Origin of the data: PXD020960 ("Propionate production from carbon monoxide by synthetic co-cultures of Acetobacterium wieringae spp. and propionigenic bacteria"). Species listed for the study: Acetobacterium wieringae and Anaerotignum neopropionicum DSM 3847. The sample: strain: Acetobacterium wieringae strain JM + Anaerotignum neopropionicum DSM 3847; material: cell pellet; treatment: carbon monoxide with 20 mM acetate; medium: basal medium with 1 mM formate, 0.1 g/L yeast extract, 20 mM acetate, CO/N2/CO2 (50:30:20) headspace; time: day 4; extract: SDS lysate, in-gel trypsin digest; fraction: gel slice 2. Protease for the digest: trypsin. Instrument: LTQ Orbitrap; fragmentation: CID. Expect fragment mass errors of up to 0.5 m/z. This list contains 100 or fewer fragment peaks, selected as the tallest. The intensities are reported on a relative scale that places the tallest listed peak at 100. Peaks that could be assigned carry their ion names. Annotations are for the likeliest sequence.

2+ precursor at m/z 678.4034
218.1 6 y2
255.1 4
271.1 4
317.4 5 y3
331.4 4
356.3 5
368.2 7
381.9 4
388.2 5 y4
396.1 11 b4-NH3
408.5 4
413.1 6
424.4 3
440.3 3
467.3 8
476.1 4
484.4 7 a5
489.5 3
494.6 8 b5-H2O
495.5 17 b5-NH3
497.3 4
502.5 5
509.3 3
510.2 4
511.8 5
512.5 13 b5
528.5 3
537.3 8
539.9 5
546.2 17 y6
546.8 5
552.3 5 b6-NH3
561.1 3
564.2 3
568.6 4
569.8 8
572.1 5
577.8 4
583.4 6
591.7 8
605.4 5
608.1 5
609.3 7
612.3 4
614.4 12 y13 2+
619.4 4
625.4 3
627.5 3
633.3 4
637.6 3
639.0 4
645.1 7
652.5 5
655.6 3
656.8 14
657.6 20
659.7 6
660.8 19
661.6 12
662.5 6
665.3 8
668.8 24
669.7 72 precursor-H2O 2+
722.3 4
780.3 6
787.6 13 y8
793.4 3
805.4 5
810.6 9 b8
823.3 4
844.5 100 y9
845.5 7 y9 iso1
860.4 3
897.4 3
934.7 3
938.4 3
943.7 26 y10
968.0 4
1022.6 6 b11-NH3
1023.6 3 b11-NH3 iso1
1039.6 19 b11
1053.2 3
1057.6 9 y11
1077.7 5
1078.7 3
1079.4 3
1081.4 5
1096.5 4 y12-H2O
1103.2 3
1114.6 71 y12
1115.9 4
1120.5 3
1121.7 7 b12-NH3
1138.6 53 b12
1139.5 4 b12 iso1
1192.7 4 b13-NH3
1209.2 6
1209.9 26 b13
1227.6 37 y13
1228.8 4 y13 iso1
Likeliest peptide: KIGNVGIQGTAVAK
Posterior probability: 0.99
PTMs: none | Matched intensity: 60% | Bonds covered: 11 of 13 | Neutral mass: 1354.792 Da | Stretches of unproven order: I7-Q8, G9-T10